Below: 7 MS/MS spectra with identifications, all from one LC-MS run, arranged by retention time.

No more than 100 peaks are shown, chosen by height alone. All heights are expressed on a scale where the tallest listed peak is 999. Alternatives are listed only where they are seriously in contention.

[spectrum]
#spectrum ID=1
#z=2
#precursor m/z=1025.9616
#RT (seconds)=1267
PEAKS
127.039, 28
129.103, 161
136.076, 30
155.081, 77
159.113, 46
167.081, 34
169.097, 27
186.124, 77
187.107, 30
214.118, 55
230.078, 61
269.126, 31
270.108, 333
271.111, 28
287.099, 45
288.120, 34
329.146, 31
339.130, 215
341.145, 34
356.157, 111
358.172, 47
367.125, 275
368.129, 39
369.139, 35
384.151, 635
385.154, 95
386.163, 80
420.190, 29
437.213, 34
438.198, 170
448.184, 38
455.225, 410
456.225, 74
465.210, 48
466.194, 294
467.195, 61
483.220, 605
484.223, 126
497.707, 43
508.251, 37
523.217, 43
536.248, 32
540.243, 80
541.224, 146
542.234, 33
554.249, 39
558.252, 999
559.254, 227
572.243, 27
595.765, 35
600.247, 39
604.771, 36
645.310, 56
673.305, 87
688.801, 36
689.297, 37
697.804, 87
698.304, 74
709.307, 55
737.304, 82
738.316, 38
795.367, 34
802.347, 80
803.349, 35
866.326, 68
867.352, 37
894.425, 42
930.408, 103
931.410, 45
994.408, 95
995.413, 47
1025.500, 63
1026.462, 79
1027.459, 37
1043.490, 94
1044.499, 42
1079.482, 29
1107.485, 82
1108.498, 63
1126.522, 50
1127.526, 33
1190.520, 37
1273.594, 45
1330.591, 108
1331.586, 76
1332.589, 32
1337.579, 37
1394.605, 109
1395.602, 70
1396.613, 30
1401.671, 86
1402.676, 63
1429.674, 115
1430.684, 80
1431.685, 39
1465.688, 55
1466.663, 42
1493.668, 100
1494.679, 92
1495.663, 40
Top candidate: SVEM(+15.99)HHEQLTEGVPGDNVG
Confidence: 98%
Bonds covered: 9 of 18
Explained peaks:
- 558.252: y6
- 187.107: b2
- 600.247: b5
- 737.304: b6
- 994.408: b8
- 1107.485: b9
- 554.249: b9²⁺
- 604.771: b10²⁺
- 1337.579: b11
- 1394.605: b12
- 697.804: b12²⁺
- 1493.668: b13
- 386.163: y4-H2O
- 540.243: y6-H2O
- 541.224: y6-NH3
- 169.097: b2-H2O
- 536.248: b5-CH4SO
- 673.305: b6-CH4SO
- 802.347: b7-CH4SO
- 930.408: b8-CH4SO
- 1043.490: b9-CH4SO
- 1190.520: b10-H2O
- 595.765: b10-H2O²⁺
- 688.801: b12-H2O²⁺
- 689.297: b12-NH3²⁺
- 1429.674: b13-CH4SO
- 159.113: a2
- 709.307: a6
- 270.108: int PGD
- 287.099: int GDN
- 288.120: int TEG
- 329.146: int DNV
- 384.151: int PGDN
- 483.220: int PGDNV
- 508.251: int HEQL
- 271.111: int PGD isotope
- 385.154: int PGDN isotope
- 484.223: int PGDNV isotope
- 559.254: y6 isotope
- 698.304: b12²⁺ isotope
- 803.349: b7-CH4SO isotope
- 931.410: b8-CH4SO isotope
- 995.413: b8 isotope
- 1044.499: b9-CH4SO isotope
- 1108.498: b9 isotope
- 1395.602: b12 isotope
- 1396.613: b12 2nd isotope
- 1430.684: b13-CH4SO isotope
- 1431.685: b13-CH4SO 2nd isotope
- 1494.679: b13 isotope

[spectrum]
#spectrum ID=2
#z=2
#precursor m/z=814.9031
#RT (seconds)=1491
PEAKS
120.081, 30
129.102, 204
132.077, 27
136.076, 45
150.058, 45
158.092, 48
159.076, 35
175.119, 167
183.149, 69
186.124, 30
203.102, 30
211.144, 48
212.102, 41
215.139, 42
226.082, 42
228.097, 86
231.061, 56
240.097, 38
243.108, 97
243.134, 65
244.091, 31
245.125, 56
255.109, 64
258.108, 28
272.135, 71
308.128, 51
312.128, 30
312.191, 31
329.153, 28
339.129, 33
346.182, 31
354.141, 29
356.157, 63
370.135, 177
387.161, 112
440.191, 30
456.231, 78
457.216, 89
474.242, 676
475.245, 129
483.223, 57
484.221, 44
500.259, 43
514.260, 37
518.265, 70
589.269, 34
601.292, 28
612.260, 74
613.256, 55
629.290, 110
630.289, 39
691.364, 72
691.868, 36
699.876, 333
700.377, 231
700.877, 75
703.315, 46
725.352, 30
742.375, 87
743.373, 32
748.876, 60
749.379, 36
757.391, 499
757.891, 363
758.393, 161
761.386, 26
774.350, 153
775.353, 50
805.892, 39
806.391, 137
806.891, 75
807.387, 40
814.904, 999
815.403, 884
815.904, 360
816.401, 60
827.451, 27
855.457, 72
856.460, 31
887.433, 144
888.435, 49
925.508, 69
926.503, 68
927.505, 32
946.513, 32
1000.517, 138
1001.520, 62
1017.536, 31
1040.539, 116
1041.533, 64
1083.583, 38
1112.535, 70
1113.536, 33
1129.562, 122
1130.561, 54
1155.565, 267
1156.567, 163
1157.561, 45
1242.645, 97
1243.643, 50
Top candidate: DDRIEIIANDQGNR
Confidence: 99%
Bonds covered: 12 of 13
Explained peaks:
- 175.119: y1
- 346.182: y3
- 474.242: y4
- 589.269: y5
- 703.315: y6
- 774.350: y7
- 887.433: y8
- 1000.517: y9
- 1129.562: y10
- 1242.645: y11
- 699.876: y12²⁺
- 757.391: y13²⁺
- 231.061: b2
- 387.161: b3
- 629.290: b5
- 742.375: b6
- 855.457: b7
- 1040.539: b9
- 1155.565: b10
- 158.092: y1-NH3
- 272.135: y2-NH3
- 329.153: y3-NH3
- 456.231: y4-H2O
- 457.216: y4-NH3
- 1112.535: y10-NH3
- 691.364: y12-NH3²⁺
- 748.876: y13-NH3²⁺
- 370.135: b3-NH3
- 483.223: b4-NH3
- 612.260: b5-NH3
- 725.352: b6-NH3
- 601.292: a5
- 805.892: prec-H2O²⁺
- 806.391: prec-NH3²⁺
- 814.904: prec²⁺
- 215.139: int IE-CO
- 243.134: int IE
- 244.091: int DQ
- 514.260: int DRIE
- 475.245: y4 isotope
- 630.289: b5 isotope
- 691.868: y12-NH3²⁺ isotope
- 700.377: y12²⁺ isotope
- 700.877: y12²⁺ 2nd isotope
- 743.373: b6 isotope
- 749.379: y13-NH3²⁺ isotope
- 757.891: y13²⁺ isotope
- 758.393: y13²⁺ 2nd isotope
- 775.353: y7 isotope
- 806.891: prec-NH3²⁺ isotope
- 807.387: prec-NH3²⁺ 2nd isotope
- 815.403: prec²⁺ isotope
- 815.904: prec²⁺ 2nd isotope
- 816.401: prec²⁺ 3rd isotope
- 856.460: b7 isotope
- 888.435: y8 isotope
- 1001.520: y9 isotope
- 1041.533: b9 isotope
- 1113.536: y10-NH3 isotope
- 1130.561: y10 isotope
- 1156.567: b10 isotope
- 1157.561: b10 2nd isotope
- 1243.643: y11 isotope

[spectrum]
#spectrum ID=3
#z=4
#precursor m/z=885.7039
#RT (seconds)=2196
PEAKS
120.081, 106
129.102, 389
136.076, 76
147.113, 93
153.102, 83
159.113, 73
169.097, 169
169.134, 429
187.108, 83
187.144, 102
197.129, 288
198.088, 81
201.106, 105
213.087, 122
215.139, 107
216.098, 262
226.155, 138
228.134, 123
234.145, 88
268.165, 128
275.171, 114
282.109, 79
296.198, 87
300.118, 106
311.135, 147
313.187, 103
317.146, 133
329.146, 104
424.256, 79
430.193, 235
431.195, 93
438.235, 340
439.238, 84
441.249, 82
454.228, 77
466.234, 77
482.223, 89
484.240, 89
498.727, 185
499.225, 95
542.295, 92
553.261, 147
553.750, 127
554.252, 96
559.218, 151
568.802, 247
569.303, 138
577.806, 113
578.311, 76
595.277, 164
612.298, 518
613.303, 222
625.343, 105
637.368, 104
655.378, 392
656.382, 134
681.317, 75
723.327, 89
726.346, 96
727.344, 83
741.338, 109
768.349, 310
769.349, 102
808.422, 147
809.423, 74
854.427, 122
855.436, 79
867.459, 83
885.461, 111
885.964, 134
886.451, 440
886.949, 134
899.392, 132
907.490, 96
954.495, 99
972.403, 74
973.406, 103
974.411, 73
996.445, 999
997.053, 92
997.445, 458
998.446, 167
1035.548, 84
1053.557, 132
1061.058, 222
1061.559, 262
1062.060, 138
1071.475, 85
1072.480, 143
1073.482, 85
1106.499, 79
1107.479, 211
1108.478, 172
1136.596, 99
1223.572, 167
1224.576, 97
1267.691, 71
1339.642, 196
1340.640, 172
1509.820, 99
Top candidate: AGPSKTLPDSVTIIEPKEEQPVVQPMSQDYGAK
Confidence: 98%
Bonds covered: 19 of 32
Source protein: 40S ribosomal protein S3 (AA0117_g7188, A0A177DVM2)
Explained peaks:
- 147.113: y1
- 275.171: y3
- 438.235: y4
- 553.261: y5
- 681.317: y6
- 768.349: y7
- 899.392: y8
- 996.445: y9
- 498.727: y9²⁺
- 1223.572: y11
- 441.249: b5
- 542.295: b6
- 655.378: b7
- 867.459: b9
- 954.495: b10
- 1053.557: b11
- 577.806: b12²⁺
- 1267.691: b13
- 1509.820: b15
- 1061.058: b20²⁺
- 129.102: y1-H2O
- 1106.499: y10-H2O
- 1107.479: y10-NH3
- 553.750: y10-H2O²⁺
- 637.368: b7-H2O
- 1035.548: b11-H2O
- 1136.596: b12-H2O
- 568.802: b12-H2O²⁺
- 625.343: b13-H2O²⁺
- 159.113: int SV-CO
- 169.097: int SV-H2O
- 169.134: int PV-CO
- 187.108: int SV
- 187.144: int TL-CO
- 197.129: int PV
- 198.088: int SQ-H2O
- 213.087: int PD
- 215.139: int TL
- 216.098: int SQ
- 226.155: int PK
- 228.134: int VQ
- 282.109: int PDS-H2O
- 296.198: int PVV
- 300.118: int PDS
- 313.187: int PSK
- 424.256: int QPVV
- 454.228: int EQPV
- 484.240: int EPKE
- 559.218: int PMSQD
- 612.298: int PKEEQ
- 136.076: Imm-Y
- 439.238: y4 isotope
- 499.225: y9²⁺ isotope
- 554.252: y10-H2O²⁺ isotope
- 569.303: b12-H2O²⁺ isotope
- 578.311: b12²⁺ isotope
- 613.303: int PKEEQ isotope
- 656.382: b7 isotope
- 769.349: y7 isotope
- 997.445: y9 isotope
- 998.446: y9 2nd isotope
- 1061.559: b20²⁺ isotope
- 1062.060: b20²⁺ 2nd isotope
- 1108.478: y10-NH3 isotope
- 1224.576: y11 isotope

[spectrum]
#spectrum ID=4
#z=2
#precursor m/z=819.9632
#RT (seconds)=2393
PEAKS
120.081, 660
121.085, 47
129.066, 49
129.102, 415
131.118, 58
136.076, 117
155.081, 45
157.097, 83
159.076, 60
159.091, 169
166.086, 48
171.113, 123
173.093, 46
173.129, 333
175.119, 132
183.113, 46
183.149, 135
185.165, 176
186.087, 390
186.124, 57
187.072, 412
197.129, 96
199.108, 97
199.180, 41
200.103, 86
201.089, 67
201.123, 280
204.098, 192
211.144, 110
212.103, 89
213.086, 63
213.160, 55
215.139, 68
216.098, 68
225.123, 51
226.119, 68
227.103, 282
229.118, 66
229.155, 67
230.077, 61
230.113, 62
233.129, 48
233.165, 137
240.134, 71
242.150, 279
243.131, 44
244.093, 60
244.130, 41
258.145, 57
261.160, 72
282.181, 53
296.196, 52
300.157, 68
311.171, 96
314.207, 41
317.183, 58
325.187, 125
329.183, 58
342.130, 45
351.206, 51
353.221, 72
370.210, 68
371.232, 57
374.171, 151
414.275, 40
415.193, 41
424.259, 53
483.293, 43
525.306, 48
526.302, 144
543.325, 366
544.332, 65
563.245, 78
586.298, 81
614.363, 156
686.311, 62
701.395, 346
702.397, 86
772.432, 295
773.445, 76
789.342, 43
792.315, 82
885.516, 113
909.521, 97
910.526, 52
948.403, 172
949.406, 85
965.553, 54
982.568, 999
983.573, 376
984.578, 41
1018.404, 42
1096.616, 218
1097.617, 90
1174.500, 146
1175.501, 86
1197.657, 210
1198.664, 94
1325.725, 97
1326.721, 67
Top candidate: SILGATNPLASAPGTIR
Confidence: 99%
Bonds covered: 11 of 16
Source protein: Nucleoside diphosphate kinase (AA0117_g2550, A0A177DRK5)
Explained peaks:
- 175.119: y1
- 543.325: y5
- 614.363: y6
- 701.395: y7
- 772.432: y8
- 885.516: y9
- 982.568: y10
- 1197.657: y12
- 1325.725: y14
- 201.123: b2
- 314.207: b3
- 371.232: b4
- 526.302: y5-NH3
- 183.113: b2-H2O
- 296.196: b3-H2O
- 353.221: b4-H2O
- 424.259: b5-H2O
- 525.306: b6-H2O
- 173.129: a2
- 212.103: int GAT-H2O
- 226.119: int APG
- 230.113: int GAT
- 242.150: int LGA
- 282.181: int PLA
- 325.187: int NPL
- 544.332: y5 isotope
- 702.397: y7 isotope
- 983.573: y10 isotope
- 984.578: y10 2nd isotope
- 1198.664: y12 isotope
- 1326.721: y14 isotope

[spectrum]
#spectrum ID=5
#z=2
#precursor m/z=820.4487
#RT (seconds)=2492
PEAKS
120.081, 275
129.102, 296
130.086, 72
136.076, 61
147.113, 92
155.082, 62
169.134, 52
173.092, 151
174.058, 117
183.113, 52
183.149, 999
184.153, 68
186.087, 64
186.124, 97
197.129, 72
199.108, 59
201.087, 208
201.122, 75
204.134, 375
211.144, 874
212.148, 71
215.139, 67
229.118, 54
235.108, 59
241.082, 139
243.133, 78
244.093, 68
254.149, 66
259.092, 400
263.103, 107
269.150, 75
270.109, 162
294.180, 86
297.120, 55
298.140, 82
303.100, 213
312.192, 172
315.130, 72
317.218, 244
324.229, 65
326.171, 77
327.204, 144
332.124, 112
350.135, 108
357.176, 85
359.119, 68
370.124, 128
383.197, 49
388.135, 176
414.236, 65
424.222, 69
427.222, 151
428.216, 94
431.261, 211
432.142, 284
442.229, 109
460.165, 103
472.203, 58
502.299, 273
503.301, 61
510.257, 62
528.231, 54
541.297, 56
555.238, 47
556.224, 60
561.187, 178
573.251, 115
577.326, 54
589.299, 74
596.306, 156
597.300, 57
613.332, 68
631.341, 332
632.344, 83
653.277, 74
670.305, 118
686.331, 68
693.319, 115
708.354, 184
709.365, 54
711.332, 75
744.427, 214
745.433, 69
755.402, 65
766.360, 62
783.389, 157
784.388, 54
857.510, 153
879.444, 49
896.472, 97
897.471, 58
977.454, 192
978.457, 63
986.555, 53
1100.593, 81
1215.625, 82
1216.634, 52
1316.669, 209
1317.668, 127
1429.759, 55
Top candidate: LPITDNELIEANLGK
Confidence: 99%
Bonds covered: 13 of 14
Source protein: 60S ribosomal protein (AA0117_g6745, A0A177D905)
Explained peaks:
- 147.113: y1
- 204.134: y2
- 317.218: y3
- 431.261: y4
- 502.299: y5
- 631.341: y6
- 744.427: y7
- 857.510: y8
- 986.555: y9
- 1100.593: y10
- 1215.625: y11
- 1316.669: y12
- 1429.759: y13
- 211.144: b2
- 324.229: b3
- 783.389: b7
- 896.472: b8
- 129.102: y1-H2O
- 130.086: y1-NH3
- 186.124: y2-H2O
- 414.236: y4-NH3
- 613.332: y6-H2O
- 766.360: b7-NH3
- 879.444: b8-NH3
- 183.149: a2
- 294.180: int PIT-H2O
- 297.120: int EAN-H2O
- 312.192: int PIT
- 315.130: int EAN
- 357.176: int NEL
- 359.119: int DNE
- 427.222: int PITD
- 428.216: int IEAN
- 460.165: int TDNE
- 472.203: int DNEL
- 670.305: int PITDNE
- 184.153: a2 isotope
- 212.148: b2 isotope
- 503.301: y5 isotope
- 632.344: y6 isotope
- 745.433: y7 isotope
- 784.388: b7 isotope
- 897.471: b8 isotope
- 1216.634: y11 isotope
- 1317.668: y12 isotope

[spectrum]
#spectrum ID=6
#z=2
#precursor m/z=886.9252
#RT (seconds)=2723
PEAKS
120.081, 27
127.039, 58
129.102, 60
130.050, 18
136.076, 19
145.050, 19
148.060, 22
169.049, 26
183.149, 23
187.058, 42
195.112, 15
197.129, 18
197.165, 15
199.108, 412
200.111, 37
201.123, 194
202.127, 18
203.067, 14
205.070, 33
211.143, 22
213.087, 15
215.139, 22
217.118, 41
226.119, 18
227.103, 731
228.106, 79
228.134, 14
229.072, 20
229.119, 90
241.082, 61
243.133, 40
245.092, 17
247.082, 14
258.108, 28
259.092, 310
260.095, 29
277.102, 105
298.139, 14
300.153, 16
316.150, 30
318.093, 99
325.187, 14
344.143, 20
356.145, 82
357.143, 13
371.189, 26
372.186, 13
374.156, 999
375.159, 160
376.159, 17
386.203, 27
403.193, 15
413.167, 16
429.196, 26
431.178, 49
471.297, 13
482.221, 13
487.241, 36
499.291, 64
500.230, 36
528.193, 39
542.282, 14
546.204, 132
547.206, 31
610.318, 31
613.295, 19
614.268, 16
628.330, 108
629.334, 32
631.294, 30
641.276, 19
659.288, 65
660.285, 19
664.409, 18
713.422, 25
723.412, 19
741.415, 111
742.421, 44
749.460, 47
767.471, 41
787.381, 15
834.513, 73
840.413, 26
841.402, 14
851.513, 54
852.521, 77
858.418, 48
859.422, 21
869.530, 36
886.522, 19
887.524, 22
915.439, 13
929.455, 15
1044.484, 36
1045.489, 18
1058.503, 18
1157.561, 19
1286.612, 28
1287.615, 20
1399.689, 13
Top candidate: DISDDIKAGEIEIPEE
Confidence: 99%
Bonds covered: 14 of 15
Source protein: 60S ribosomal protein L12 (AA0117_g1226, A0A177DYG5)
Explained peaks:
- 148.060: y1
- 277.102: y2
- 374.156: y3
- 487.241: y4
- 229.119: b2
- 316.150: b3
- 431.178: b4
- 546.204: b5
- 659.288: b6
- 787.381: b7
- 858.418: b8
- 915.439: b9
- 1044.484: b10
- 1157.561: b11
- 1286.612: b12
- 1399.689: b13
- 130.050: y1-H2O
- 259.092: y2-H2O
- 356.145: y3-H2O
- 298.139: b3-H2O
- 413.167: b4-H2O
- 528.193: b5-H2O
- 641.276: b6-H2O
- 840.413: b8-H2O
- 201.123: a2
- 631.294: a6
- 183.149: int IP-CO
- 199.108: int PE-CO
- 203.067: int SD
- 211.143: int IP
- 215.139: int EI-CO
- 227.103: int PE
- 243.133: int EI
- 258.108: int AGE
- 300.153: int GEI
- 318.093: int SDD
- 344.143: int DDI
- 371.189: int AGEI
- 386.203: int KAGE
- 429.196: int GEIE
- 200.111: int PE-CO isotope
- 202.127: a2 isotope
- 228.106: int PE isotope
- 260.095: y2-H2O isotope
- 375.159: y3 isotope
- 376.159: y3 2nd isotope
- 547.206: b5 isotope
- 859.422: b8 isotope
- 1045.489: b10 isotope
- 1287.615: b12 isotope

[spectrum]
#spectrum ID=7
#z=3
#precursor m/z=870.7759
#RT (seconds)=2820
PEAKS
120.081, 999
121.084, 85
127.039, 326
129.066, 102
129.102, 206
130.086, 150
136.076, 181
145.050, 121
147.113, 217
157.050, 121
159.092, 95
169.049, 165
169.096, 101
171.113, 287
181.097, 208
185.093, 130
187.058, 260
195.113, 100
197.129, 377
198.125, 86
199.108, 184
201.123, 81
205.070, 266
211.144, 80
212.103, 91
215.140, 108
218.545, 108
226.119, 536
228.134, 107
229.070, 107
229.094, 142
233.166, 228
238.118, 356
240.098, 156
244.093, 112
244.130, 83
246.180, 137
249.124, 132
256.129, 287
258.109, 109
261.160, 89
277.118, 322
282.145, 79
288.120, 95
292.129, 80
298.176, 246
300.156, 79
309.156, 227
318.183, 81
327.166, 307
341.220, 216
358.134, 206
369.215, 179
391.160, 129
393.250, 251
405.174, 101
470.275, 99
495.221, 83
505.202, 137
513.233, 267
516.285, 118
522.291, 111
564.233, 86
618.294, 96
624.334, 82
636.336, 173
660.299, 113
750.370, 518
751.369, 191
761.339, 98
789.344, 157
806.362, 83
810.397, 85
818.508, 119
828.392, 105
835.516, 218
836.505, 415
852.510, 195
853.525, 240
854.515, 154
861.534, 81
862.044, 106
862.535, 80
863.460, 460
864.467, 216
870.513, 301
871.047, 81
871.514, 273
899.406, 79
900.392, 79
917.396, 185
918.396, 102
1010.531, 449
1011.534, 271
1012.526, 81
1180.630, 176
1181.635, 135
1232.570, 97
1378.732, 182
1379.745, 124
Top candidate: LTTPQTGEFEQPTGLFINNEFVK
Confidence: 99%
Bonds covered: 11 of 22
Source protein: Aldehyde dehydrogenase (AA0117_g380, A0A177DRV2)
Explained peaks:
- 147.113: y1
- 246.180: y2
- 393.250: y3
- 197.129: y3²⁺
- 522.291: y4
- 636.336: y5
- 750.370: y6
- 863.460: y7
- 1010.531: y8
- 1180.630: y10
- 1378.732: y12
- 215.140: b2
- 1232.570: b11
- 129.102: y1-H2O
- 130.086: y1-NH3
- 298.176: b3-H2O
- 624.334: b6-H2O
- 810.397: b8-H2O
- 238.118: int PTG-H2O
- 256.129: int PTG
- 282.145: int TTP-H2O
- 288.120: int TGE
- 300.156: int TTP
- 309.156: int TPQ-H2O
- 318.183: int GLF
- 327.166: int TPQ
- 358.134: int NNE
- 369.215: int PTGL
- 391.160: int NEF
- 405.174: int FEQ
- 505.202: int NNEF
- 660.299: int PQTGEF
- 120.081: Imm-F
- 121.084: Imm-F isotope
- 751.369: y6 isotope
- 864.467: y7 isotope
- 1011.534: y8 isotope
- 1181.635: y10 isotope
- 1379.745: y12 isotope

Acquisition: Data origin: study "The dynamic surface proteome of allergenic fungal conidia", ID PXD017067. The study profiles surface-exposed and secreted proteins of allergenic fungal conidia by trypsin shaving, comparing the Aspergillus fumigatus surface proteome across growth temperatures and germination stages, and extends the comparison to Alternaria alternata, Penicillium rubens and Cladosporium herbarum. Conditions of this sample: organism: Alternaria alternata; material: resting conidia. Digest: trypsin. Analysis was carried out on Q Exactive.